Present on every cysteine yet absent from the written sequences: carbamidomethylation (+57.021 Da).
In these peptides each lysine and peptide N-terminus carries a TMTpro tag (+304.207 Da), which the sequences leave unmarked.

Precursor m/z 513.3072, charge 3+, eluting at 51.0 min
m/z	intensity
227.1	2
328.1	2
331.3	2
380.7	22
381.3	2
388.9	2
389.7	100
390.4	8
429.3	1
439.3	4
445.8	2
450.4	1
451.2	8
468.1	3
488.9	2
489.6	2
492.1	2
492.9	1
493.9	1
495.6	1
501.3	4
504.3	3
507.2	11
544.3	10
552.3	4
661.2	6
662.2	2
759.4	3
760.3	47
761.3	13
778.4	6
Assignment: NIEVPETK
Confidence in the match: very strong, 99%
Monoisotopic mass: 1536.9009 Da | Error: -0.7 ppm | Bonds covered: 4 of 7 | Observed mass: 1536.900 Da | Stretches of unproven order: N1-E3, P5-E6
Peak labels: 380.7 b4++ or y4-H2O++, 389.7 y4++, 439.3 y5++, 451.2 y1, 504.3 a2, 507.2 prec-H2O+++, 544.3 b7++, 552.3 y2, 661.2 b3, 662.2 b3 isotope, 760.3 b4, 761.3 b4 isotope, 778.4 y4

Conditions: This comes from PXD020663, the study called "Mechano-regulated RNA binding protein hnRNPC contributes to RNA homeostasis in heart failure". Organism of origin: Homo sapiens. Proteins were proteolysed with trypsin. Fragmentation: CID; instrument: Orbitrap Fusion Lumos. Fragment m/z values are accurate only to about 0.5.